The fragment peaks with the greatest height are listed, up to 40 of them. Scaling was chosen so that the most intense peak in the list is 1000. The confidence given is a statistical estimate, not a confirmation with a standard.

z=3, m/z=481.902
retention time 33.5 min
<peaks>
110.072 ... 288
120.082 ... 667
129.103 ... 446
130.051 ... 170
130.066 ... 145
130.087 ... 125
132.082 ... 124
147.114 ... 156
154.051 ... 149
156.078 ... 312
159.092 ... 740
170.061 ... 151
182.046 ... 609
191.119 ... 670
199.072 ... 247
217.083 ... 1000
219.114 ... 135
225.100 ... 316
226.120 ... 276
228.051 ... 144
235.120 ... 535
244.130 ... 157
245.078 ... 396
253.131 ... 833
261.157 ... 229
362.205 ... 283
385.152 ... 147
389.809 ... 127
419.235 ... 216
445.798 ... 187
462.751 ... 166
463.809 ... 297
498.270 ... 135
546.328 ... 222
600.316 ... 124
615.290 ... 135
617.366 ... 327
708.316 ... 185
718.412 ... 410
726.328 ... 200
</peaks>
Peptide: N[Deamidated]EWASHTAALTNK
How sure: 0.99
Modified residues: deamidation on N1; Theoretical neutral mass: 1442.6790 Da; Explained intensity: 48%; Bond coverage: 7 of 12
Marked peaks: 217.083: a2; 159.092: imm(W); 129.103: y1-H2O; 718.412: y7; 245.078: b2; 617.366: y6; 225.100: int(SH); 110.072: imm(H); 362.205: y3; 261.157: y2; 546.328: y5; 419.235: y8-H2O^2; 462.751: y9-H2O^2; 244.130: y2-NH3; 147.114: y1; 228.051: b2-NH3; 498.270: y10-H2O^2; 130.087: y1-NH3; 600.316: y11^2

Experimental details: Sample source (organism): Homo sapiens. Enzyme: trypsin. How were the ions fragmented? By HCD.